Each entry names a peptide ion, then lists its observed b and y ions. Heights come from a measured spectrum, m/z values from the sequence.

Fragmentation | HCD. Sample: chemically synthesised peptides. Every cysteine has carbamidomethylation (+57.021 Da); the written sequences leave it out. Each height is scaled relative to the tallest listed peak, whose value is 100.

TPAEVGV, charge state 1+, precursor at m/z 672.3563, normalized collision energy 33
175.108 6 y2
199.108 22 b2
270.145 32 b3
274.176 5 y3
399.187 100 b4
403.219 3 y4
498.256 30 b5
555.277 6 b6
571.309 7 y6

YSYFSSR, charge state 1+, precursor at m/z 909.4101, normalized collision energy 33
175.119 100 y1
251.103 54 b2
262.151 29 y2
349.183 20 y3
414.166 71 b3
496.251 22 y4
561.234 10 b4
659.315 14 y5
746.347 15 y6

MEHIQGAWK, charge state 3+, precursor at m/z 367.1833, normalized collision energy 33
147.113 100 y1
199.578 3 b3++
202.618 3 y3++
261.090 3 b2
320.150 1 b5++
333.192 87 y2
398.149 71 b3
404.229 18 y3
420.230 31 y7++
461.251 80 y4
484.751 4 y8++
511.233 7 b4
589.309 28 y5
639.292 1 b5
696.313 4 b6
702.393 43 y6
767.350 2 b7
839.452 1 y7

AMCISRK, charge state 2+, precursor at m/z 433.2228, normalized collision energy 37
147.113 16 y1
203.085 10 b2
303.214 4 y2
332.184 10 y5++
363.116 4 b3
390.246 42 y3
397.704 5 y6++
503.330 45 y4
663.361 100 y5
794.401 6 y6

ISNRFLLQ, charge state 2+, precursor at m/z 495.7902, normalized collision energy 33
201.123 16 b2
315.166 5 b3
676.414 34 y5
790.457 66 y6
877.489 100 y7

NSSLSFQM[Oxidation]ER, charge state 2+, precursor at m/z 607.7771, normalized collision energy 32
175.119 9 y1
202.082 58 b2
289.114 10 b3
304.162 6 y2
363.666 3 y5++
407.182 3 y6++
451.197 14 y3
463.724 3 y7++
489.230 2 b5
579.255 24 y4
726.324 37 y5
813.356 100 y6
926.440 33 y7
1013.472 33 y8
1100.504 3 y9

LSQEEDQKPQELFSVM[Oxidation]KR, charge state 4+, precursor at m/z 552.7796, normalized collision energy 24
201.123 24 b2
417.557 2 y10+++
458.225 4 b4
460.255 4 y11+++
502.941 7 y12+++
541.284 7 y13+++
584.298 15 y14+++
625.832 13 y10++
627.312 30 y15+++
636.350 6 y5
656.804 2 b11++
669.998 61 y16+++
689.879 4 y11++
699.009 100 y17+++
783.418 4 y6
811.422 2 y13++
875.943 4 y14++
940.465 6 y15++

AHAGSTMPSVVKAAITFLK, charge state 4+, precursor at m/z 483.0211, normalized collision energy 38
147.113 52 y1
209.103 100 b2
260.197 32 y2
280.140 33 b3
337.162 26 b4
407.265 17 y3
424.194 7 b5
446.287 9 y8++
508.313 22 y4
525.242 48 b6
588.871 9 y11++
621.397 6 y5
637.398 8 y12++
692.434 20 y6
763.471 40 y7
891.566 22 y8
990.635 8 y9

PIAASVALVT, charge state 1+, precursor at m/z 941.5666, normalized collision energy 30
211.144 27 b2
282.181 71 b3
353.218 100 b4
440.250 45 b5
539.319 31 b6
610.356 82 b7
723.440 28 b8
822.508 8 b9

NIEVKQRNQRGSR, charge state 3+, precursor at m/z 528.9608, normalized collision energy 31
175.119 10 y1
228.134 24 b2
357.177 14 b3
501.271 10 y8++
565.318 14 y9++
614.853 24 y10++
662.366 10 b11++
679.374 100 y11++
705.882 10 b12++

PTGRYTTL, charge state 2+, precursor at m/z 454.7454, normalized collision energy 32
132.102 14 y1
199.108 5 b2
233.150 8 y2
338.674 6 b6++
389.198 3 b7++
412.230 3 b4
575.294 1 b5
653.362 2 y5
676.341 8 b6
710.383 40 y6
777.389 8 b7
811.431 100 y7

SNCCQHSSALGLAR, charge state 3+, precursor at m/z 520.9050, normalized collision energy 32
175.119 21 y1
202.082 36 b2
246.156 12 y2
265.176 5 y5++
359.240 13 y3
362.113 8 b3
394.134 2 b6++
416.262 100 y4
456.257 22 y9++
520.286 16 y10++
529.346 47 y5
600.301 27 y11++
600.383 21 y6
680.316 99 y12++
687.415 32 y7
737.338 16 y13++
774.447 53 y8
911.506 30 y9
1032.362 5 b9
1039.564 7 y10

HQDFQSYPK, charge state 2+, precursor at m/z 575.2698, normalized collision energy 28
147.113 8 y1
244.166 100 y2
266.125 28 b2
328.643 3 b5++
372.159 2 b6++
381.152 7 b3
407.229 9 y3
494.261 7 y4
506.740 3 y8++
528.220 5 b4
622.320 2 y5
656.279 11 b5
743.311 19 b6
769.388 11 y6
884.415 46 y7
906.374 42 b7
1012.473 52 y8